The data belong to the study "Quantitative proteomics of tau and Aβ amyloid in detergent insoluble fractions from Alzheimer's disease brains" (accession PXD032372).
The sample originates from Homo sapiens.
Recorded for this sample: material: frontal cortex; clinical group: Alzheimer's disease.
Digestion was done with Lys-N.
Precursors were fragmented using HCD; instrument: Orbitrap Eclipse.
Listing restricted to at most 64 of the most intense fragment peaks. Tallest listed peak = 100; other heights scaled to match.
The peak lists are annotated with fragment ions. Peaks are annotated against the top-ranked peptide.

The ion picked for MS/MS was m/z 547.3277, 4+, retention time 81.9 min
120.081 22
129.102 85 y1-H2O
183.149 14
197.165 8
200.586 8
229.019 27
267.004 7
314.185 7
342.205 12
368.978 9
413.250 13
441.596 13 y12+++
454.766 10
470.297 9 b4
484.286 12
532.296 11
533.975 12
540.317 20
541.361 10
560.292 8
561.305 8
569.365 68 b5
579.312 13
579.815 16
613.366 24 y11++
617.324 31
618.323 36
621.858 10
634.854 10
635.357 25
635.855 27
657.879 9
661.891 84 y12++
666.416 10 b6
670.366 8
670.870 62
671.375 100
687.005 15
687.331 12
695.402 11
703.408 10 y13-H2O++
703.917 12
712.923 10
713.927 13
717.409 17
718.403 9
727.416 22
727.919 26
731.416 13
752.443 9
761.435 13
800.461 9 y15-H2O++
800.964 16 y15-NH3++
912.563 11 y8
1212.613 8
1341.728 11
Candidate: KVELVPPTPAEIPRAIQSLK (fairly high)
Mods: none
Monoisotopic mass: 2185.2834 Da
Cleavages seen: 6 of 19
Measured neutral mass: 2185.282 Da
Residues whose order the peaks leave open: K1-L4, P7-T8, A10-I12, P13-K20